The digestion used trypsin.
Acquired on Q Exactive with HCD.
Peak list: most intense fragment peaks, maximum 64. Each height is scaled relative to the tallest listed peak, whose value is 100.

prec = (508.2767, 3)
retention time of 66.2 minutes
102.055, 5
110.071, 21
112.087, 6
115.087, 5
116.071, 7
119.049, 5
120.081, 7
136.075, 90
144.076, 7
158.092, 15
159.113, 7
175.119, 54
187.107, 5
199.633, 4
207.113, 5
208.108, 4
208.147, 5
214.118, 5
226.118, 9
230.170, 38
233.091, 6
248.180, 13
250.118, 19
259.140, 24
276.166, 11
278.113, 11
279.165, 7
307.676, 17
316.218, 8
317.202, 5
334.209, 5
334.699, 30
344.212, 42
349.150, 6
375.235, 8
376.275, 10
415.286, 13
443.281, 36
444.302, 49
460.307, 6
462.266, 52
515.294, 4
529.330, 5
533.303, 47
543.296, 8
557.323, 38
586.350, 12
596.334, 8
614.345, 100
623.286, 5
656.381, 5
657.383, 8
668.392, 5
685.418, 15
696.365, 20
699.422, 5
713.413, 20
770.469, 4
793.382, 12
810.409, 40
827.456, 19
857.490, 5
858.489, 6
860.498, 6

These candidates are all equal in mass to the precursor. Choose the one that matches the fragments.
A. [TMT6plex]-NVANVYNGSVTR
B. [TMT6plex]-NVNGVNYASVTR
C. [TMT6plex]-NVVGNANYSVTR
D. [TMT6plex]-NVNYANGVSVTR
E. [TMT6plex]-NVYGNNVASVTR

B, which is [TMT6plex]-NVNGVNYASVTR. Matched b and y ions per candidate: 6 for A, 13 for B, 8 for C, 7 for D and 7 for E.

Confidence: 99%
Fragment ions:
112.09	imm R-NH3
136.08	imm Y
158.09	y1-NH3
159.11	int(SV-CO)
175.12	y1
187.11	int(SV)
214.12	int(VN)
230.17	whole tag
250.12	int(NY-CO)
259.14	y2-NH3
276.17	y2
278.11	int(NY)
316.22	a1
344.21	b1
349.15	int(NYA)
375.24	y3
415.29	a2
443.28	b2
462.27	y4
515.29	y5-H2O
529.33	a3
533.30	y5
557.32	b3
586.35	a4
596.33	b4-H2O
614.35	b4
685.42	a5
696.37	y6
713.41	b5
793.38	y7-NH3
810.41	y7
827.46	b6